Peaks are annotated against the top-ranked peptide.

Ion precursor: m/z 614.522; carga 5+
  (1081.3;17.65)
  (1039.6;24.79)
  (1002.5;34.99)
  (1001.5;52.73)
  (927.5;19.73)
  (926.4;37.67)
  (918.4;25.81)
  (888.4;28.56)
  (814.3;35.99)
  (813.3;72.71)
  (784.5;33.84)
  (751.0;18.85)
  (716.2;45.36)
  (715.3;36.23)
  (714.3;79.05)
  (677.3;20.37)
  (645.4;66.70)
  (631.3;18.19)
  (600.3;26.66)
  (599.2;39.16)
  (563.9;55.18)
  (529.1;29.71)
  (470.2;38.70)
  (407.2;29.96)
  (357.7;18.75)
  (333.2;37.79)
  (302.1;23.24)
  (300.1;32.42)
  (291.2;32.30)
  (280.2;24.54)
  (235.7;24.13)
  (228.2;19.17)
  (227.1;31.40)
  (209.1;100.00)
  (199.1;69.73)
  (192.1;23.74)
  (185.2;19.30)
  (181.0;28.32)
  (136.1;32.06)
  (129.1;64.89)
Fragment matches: 333.2 is y3, 470.2 is y4, 235.7 is y4^2, 599.2 is y5, 300.1 is y5^2, 714.3 is y6, 357.7 is y6^2, 813.3 is y7, 407.2 is y7^2, 926.4 is y8, 1039.6 is y9, 784.5 is y14^2, 209.1 is b2, 280.2 is b3, 563.9 is b10^2, 645.4 is b11^2, 677.3 is b18^3, 181.0 is a2, 136.1 is imm(Y), 715.3 is y6 13C, 814.3 is y7 13C, 927.5 is y8 13C
Likeliest peptide: AHALFTRDVDYIVKDGEVIIVDEHTGR
Estimated confidence: 90%
Mods: none
Elemental formula: C136H214N38O43
Calculated monoisotopic mass: 3067.5727 Da
Cleavages seen: 12 of 26
Precursor neutral mass: 3067.574 Da

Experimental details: Peptides were generated by digestion with trypsin. Setup: Orbitrap Fusion, HCD. Fragment tolerance: 0.5 m/z.